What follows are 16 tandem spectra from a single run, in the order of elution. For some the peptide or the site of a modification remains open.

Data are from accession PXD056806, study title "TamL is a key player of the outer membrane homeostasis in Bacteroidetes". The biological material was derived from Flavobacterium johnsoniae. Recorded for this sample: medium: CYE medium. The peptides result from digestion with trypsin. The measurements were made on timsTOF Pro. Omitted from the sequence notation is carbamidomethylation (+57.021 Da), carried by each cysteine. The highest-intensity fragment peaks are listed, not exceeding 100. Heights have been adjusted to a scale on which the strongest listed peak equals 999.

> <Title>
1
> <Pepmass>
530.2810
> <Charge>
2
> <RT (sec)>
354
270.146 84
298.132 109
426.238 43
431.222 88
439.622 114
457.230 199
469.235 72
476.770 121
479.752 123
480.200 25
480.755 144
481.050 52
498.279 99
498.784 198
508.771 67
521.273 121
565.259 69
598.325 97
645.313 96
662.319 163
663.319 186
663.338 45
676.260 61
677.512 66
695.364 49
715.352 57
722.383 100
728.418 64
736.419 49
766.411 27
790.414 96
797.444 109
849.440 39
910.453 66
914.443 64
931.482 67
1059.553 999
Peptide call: TPAKPAEAM(ox)K
ID confidence: 99%
Other contenders: none close
Mods: oxidation on M9 | Intensity explained: 51%
Peaks accounted for:
b3	270.15
int KPAE	426.24
y8^2	431.22
b9^2	457.23
y9^2	479.75
parent-CH4SO^2	498.28
parent-H2O^2	521.27
y5	565.26
y6	662.32
b7	695.36
b8	766.41
y7	790.41
parent	1059.55

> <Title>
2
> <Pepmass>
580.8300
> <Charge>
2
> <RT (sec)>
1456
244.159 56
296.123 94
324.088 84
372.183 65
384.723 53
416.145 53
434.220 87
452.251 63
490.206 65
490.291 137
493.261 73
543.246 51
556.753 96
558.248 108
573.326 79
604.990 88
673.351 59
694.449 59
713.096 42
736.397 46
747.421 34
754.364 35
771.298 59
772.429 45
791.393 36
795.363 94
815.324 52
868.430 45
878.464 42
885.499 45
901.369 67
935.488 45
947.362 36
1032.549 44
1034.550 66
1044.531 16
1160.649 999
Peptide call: KENSVITLEK
ID confidence: 90%
Other contenders: none close
Mods: none | Intensity explained: 43%
Peaks accounted for:
b3	372.18
y8^2	452.25
y4	490.29
b7	772.43
b8	885.50
y9	1032.55
parent	1160.65

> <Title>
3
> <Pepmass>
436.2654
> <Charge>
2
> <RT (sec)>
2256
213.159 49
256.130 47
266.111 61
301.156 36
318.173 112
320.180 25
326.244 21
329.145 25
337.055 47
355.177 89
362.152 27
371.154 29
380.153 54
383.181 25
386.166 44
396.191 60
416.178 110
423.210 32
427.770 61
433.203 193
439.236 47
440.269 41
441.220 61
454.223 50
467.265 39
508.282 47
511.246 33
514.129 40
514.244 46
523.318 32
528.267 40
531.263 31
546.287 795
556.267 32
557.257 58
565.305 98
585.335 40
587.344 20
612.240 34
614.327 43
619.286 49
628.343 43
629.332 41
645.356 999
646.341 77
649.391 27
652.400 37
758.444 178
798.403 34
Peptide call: ILVLDNGK
ID confidence: 99%
Other contenders: none close
Mods: none | Intensity explained: 58% | Protein: ABC transporter, permease/ATP-binding protein (SAMN05444388_11538, A0A1M6TKT4)
Peaks accounted for:
int LV	213.16
y3	318.17
b3	326.24
y4-NH3	416.18
y4	433.20
y5	546.29
y6	645.36
y7	758.44

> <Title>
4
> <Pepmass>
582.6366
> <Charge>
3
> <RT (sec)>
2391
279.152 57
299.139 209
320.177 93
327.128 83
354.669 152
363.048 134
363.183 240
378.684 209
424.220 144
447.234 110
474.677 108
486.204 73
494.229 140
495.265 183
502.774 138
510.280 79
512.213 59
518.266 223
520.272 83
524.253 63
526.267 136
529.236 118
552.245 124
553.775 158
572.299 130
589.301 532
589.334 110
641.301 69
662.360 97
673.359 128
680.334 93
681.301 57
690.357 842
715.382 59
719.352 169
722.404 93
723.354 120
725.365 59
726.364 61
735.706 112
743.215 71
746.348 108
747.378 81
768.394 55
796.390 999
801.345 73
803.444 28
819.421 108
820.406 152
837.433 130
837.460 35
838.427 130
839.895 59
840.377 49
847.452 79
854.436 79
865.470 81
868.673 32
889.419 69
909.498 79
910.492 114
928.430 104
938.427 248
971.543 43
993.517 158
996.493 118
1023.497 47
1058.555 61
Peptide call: GVKPNDNALFTAAQGSR
ID confidence: 90%
Other contenders: none close
Mods: none | Intensity explained: 40% | Protein: Ankyrin (Fjoh_4067, A5FCJ6)
Peaks accounted for:
b7-NH3^2	354.67
b7^2	363.18
y4	447.23
int PNDNA	512.21
y5	518.27
b10-NH3^2	520.27
y6	589.30
y7	690.36
b7	725.37
b8	796.39
y8-H2O	819.42
y8-NH3	820.41
y8	837.43

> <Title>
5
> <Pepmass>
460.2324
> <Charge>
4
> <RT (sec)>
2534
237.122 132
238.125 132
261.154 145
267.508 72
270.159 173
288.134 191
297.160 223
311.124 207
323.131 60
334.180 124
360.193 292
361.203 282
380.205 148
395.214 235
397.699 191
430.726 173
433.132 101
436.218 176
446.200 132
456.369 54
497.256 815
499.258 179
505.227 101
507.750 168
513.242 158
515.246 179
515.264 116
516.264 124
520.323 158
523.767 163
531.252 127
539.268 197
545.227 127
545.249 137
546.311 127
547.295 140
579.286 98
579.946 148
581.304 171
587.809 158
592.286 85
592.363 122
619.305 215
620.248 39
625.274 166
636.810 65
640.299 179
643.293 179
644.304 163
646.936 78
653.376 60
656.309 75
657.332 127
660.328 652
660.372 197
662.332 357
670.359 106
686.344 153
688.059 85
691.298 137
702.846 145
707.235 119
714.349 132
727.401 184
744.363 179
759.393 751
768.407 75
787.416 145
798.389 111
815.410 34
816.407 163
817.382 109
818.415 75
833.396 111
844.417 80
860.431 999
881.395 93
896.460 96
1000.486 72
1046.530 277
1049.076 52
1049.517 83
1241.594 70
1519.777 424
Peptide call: TYGLNDKWTVYHNAR
ID confidence: 99%
Other contenders: none close
Mods: none | Intensity explained: 40%
Peaks accounted for:
a2	237.12
int YGL	334.18
y3	360.19
y6^2	380.21
y7^2	430.73
y4	497.26
y8-NH3^2	515.25
y8^2	523.77
b5-H2O	531.25
y9-NH3^2	579.29
y9^2	587.81
y10-NH3^2	636.81
y5-NH3	643.29
y5	660.33
b11-H2O^2	662.33
y6	759.39
y13^2	787.42
y7	860.43
y8	1046.53

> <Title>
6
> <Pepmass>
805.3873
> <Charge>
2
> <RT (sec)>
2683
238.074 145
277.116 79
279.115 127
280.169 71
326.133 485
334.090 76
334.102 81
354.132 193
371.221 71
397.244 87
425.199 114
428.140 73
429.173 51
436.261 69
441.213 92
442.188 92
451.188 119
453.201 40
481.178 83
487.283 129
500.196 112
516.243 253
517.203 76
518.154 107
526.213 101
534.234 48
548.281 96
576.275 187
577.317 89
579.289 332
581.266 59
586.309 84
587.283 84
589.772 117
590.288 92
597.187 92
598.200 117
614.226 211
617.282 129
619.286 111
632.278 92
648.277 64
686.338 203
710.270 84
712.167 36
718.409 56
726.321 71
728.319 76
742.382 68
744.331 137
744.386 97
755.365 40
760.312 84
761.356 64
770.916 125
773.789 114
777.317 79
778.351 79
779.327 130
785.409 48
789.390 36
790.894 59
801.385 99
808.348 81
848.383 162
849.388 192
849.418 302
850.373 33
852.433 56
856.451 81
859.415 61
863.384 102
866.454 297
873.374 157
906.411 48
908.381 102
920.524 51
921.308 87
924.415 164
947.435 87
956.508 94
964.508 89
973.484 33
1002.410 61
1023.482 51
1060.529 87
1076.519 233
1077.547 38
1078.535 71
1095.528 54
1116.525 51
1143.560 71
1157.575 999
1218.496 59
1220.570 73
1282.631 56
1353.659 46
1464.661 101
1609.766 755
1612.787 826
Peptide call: GQANYNIYVAPEDR
ID confidence: 90%
Other contenders: none close
Mods: none | Intensity explained: 20%
Peaks accounted for:
y4	516.24
b5-NH3	517.20
b5	534.23
y5	587.28
b6	648.28
y6	686.34
b7-NH3	744.33
b7	761.36
y7	849.42
b8-H2O	906.41
b8	924.42
b9	1023.48
y9	1076.52
y11	1353.66
parent	1609.77

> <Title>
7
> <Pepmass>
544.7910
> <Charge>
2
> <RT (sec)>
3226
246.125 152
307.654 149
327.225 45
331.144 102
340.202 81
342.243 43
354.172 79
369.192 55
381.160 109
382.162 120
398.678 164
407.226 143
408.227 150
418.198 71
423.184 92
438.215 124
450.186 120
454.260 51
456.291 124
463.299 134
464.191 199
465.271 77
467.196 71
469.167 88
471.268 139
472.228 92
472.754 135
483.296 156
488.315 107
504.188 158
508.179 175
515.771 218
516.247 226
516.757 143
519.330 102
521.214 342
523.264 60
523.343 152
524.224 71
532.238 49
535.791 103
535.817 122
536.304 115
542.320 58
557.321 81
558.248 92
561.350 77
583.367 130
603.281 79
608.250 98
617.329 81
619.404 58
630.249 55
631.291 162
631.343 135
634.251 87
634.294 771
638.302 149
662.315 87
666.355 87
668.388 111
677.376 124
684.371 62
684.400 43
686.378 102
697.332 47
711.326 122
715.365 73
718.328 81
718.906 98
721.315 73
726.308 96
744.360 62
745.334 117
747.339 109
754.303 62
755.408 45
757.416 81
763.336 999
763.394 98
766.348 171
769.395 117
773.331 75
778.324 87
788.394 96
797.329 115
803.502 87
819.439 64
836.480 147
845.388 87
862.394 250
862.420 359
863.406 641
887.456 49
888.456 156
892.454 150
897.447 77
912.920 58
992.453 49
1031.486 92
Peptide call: LLVELGCER
ID confidence: 99%
Other contenders: none close
Mods: only the fixed ones | Intensity explained: 25%
Peaks accounted for:
int LGC	331.14
y3	464.19
y4-NH3	504.19
y4	521.21
parent-H2O^2	535.79
y5	634.29
y6-H2O	745.33
y6	763.34
y7-NH3	845.39
y7	862.42

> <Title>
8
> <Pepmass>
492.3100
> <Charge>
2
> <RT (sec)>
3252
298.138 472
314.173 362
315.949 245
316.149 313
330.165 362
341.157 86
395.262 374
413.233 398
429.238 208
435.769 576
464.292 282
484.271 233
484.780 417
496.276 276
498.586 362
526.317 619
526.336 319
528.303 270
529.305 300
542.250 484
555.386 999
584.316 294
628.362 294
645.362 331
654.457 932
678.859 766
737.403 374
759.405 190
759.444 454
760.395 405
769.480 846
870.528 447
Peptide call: LTDVVLVPK
ID confidence: 99%
Other contenders: none close
Mods: none | Intensity explained: 44%
Peaks accounted for:
int TDV-H2O	298.14
int DVV	314.17
int TDV	316.15
b3	330.17
b4	429.24
y8^2	435.77
b5	528.30
y5	555.39
y6	654.46
y7	769.48
y8	870.53

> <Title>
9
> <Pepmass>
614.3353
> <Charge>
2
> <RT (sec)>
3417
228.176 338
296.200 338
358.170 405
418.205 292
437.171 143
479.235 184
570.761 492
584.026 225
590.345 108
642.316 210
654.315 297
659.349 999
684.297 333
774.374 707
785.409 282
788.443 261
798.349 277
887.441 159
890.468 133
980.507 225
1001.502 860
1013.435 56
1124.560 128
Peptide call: LLNIDQLNER
ID confidence: 99%
Other contenders: none close
Mods: none | Intensity explained: 41% | Protein: Redoxin (BKM63_20080, A0A1J7C3G7)
Peaks accounted for:
y3	418.21
y5-NH3	642.32
y5	659.35
y6	774.37
y8	1001.50

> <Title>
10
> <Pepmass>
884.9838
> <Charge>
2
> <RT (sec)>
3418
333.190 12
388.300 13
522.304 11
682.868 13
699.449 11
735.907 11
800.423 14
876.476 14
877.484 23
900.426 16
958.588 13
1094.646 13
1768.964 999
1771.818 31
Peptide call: GIEFLDHSPGNTLIKK
ID confidence: 60%
Other contenders: none close
Peaks accounted for:
y6-NH3	699.45
parent-NH3^2	876.48
y10	1094.65
parent	1768.96

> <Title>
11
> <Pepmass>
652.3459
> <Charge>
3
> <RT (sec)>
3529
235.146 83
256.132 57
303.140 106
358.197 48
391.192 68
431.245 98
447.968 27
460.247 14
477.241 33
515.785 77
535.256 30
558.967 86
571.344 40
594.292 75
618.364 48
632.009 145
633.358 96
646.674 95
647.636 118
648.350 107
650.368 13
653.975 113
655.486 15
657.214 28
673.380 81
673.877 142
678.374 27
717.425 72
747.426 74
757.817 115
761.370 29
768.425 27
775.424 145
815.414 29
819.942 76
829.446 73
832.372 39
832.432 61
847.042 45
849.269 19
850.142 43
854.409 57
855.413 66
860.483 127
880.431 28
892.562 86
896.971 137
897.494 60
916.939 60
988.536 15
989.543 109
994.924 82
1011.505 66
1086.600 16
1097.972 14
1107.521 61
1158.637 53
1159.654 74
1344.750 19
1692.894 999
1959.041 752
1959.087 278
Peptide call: YVGSGFSVGLQGSVNKIDK
ID confidence: 90%
Other contenders: none close
Mods: none | Intensity explained: 25%
Peaks accounted for:
a2	235.15
y3-NH3	358.20
parent-NH3^3	646.67
b9	854.41
y8	860.48
y9	988.54
y11	1158.64
y13	1344.75
y17	1692.89

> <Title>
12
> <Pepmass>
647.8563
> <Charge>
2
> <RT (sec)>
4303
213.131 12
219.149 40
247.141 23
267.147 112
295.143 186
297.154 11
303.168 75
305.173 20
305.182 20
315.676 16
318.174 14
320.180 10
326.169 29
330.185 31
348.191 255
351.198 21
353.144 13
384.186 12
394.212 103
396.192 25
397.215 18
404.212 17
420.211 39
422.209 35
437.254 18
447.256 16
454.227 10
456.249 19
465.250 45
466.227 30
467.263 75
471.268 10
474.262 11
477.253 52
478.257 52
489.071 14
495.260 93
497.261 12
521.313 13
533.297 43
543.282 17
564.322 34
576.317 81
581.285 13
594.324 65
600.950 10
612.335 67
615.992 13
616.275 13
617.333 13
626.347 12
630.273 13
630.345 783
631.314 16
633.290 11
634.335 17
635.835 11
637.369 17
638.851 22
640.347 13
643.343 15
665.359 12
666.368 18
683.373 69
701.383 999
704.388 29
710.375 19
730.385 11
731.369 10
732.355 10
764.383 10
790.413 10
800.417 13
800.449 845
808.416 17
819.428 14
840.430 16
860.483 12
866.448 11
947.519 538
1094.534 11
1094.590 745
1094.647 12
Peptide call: TVFFVAPIDGTK
ID confidence: 99%
Other contenders: none close
Mods: none | Intensity explained: 85% | Protein: Dipeptidyl aminopeptidase/acylaminoacyl peptidase (SAMN05444388_111135, A0A1M5THK4)
Peaks accounted for:
int FF-CO	267.15
int FF	295.14
y3	305.18
y6^2	315.68
int PID	326.17
b3-H2O	330.19
b3	348.19
y7^2	351.20
int VFF	394.21
y4	420.21
int FFVA	465.25
a4	467.26
y9^2	474.26
b4-H2O	477.25
b4	495.26
y5	533.30
b5-H2O	576.32
b5	594.32
y6-H2O	612.34
y6	630.35
a6	637.37
parent-H2O^2	638.85
b6	665.36
y7-H2O	683.37
y7	701.38
y8	800.45
y9	947.52
y10	1094.59

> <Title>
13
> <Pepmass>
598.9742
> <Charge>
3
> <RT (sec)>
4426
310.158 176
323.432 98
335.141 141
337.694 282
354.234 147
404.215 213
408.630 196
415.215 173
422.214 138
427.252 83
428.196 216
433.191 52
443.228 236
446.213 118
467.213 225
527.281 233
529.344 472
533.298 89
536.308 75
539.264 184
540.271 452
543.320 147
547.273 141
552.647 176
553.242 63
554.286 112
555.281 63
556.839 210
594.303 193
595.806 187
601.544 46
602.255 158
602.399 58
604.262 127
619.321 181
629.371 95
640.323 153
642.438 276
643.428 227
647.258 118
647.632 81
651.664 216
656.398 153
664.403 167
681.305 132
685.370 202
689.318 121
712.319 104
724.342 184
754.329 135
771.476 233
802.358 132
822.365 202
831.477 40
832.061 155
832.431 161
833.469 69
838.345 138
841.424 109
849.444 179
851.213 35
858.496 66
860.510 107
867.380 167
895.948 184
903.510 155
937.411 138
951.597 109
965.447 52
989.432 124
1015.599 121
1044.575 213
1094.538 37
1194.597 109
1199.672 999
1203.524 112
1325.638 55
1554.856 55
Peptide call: YAVTNMADASELILQR
ID confidence: 90%
Other contenders: none close
Mods: none | Intensity explained: 11% | Protein: Beta-ketoacyl-[acyl-carrier-protein] synthase III (fabH, A0A1M5TIL7)
Peaks accounted for:
y4	529.34
y5	642.44
y6	771.48
y7	858.50
b9	937.41
y9	1044.58

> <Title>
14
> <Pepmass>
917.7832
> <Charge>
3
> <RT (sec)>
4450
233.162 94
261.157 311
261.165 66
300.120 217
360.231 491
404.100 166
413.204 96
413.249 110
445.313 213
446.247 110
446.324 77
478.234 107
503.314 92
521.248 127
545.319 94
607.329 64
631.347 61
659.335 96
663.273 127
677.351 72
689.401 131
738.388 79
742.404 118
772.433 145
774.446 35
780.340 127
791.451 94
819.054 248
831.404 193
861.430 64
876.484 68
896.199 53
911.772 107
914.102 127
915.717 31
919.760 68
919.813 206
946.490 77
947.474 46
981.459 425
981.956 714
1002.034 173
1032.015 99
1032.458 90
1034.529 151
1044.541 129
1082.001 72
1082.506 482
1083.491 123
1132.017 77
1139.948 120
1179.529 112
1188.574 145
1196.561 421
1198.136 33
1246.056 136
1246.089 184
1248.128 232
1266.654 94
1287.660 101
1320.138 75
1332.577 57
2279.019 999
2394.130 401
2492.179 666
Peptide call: IFVIDTTPFSDDEDLPADEQKDLK
ID confidence: 90%
Other contenders: none close
Mods: none | Intensity explained: 49% | Protein: Peptide deformylase (def, A5FGV5)
Peaks accounted for:
a2	233.16
b2	261.16
b3	360.23
y4	503.31
b6	689.40
y6-H2O	742.40
b7-H2O	772.43
parent-H2O^3	911.77
y8	946.49
y17^2	981.46
y17^2 isotope	981.96
y19^2	1082.51
y21^2	1196.56
y22^2	1246.09
y20	2279.02
b22	2492.18

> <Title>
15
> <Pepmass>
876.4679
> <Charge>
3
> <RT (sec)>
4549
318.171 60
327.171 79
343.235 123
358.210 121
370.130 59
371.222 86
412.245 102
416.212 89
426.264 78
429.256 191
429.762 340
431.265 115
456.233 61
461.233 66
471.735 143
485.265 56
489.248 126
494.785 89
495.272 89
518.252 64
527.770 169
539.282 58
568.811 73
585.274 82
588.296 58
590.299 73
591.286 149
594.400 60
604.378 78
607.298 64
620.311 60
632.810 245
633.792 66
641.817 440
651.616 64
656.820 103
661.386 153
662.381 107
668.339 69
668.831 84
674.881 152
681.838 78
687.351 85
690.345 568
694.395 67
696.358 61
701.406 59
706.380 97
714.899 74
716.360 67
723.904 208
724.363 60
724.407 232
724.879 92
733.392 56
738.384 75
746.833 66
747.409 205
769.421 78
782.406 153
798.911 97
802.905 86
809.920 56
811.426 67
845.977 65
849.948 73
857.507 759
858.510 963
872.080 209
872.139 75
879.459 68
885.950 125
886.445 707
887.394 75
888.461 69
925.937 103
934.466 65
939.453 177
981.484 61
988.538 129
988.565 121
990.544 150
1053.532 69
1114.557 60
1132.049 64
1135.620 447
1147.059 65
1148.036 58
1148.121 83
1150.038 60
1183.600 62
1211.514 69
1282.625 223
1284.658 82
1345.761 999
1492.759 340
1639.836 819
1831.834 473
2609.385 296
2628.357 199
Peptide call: AGSITTDHGVIETPIFMPVGTVASVK
ID confidence: 90%
Other contenders: none close
Mods: none | Intensity explained: 43% | Protein: Queuine tRNA-ribosyltransferase (tgt, A0A1J7CDK7)
Peaks accounted for:
int PIF	358.21
y9^2	429.26
b10-H2O^2	461.23
y10^2	494.79
b12^2	591.29
b13-H2O^2	632.81
b13^2	641.82
y7	661.39
b14^2	690.35
y14-H2O^2	714.90
y14^2	723.90
y14^2 isotope	724.41
b16-H2O^2	811.43
y9	857.51
b17^2	885.95
b18^2	934.47
b10	939.45
y10	988.54
y11	1135.62
b13	1282.63
y13	1345.76
b15	1492.76
b16	1639.84

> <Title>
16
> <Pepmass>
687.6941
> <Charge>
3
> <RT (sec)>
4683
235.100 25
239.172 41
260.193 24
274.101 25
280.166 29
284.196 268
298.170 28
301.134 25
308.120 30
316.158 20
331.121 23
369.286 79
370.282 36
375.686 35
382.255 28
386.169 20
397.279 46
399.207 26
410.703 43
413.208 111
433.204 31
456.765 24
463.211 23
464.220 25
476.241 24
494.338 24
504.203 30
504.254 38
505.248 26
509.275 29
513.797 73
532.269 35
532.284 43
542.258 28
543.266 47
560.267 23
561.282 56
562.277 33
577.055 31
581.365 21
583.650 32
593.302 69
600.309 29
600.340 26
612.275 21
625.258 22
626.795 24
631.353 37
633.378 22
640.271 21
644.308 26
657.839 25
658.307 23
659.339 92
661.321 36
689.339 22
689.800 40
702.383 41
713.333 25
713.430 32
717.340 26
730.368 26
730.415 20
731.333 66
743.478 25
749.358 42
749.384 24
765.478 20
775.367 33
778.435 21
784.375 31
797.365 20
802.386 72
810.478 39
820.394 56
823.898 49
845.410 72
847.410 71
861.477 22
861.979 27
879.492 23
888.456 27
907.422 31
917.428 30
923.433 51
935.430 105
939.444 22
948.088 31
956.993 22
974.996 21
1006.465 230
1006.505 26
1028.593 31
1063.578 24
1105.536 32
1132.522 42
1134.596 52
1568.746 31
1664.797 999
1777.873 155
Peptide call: LGLLPSLDFVADASGTHYGK
ID confidence: 98%
Other contenders: none close
Mods: none | Intensity explained: 51% | Protein: Efflux transporter, outer membrane factor (OMF) lipoprotein, NodT family (SAMN05444388_104346, A0A1M5MXX9)
Peaks accounted for:
b3	284.20
a4	369.29
b4	397.28
y8^2	410.70
b5	494.34
y4	504.25
b6	581.37
y12^2	626.80
y6-H2O	644.31
int PSLDFV	659.34
y7-H2O	731.33
y7	749.36
y15-H2O^2	775.37
y15^2	784.38
y8-H2O	802.39
y8	820.39
y16-H2O^2	823.90
y9-H2O	917.43
y9	935.43
y10	1006.47
y11	1105.54
y16	1664.80
y17	1777.87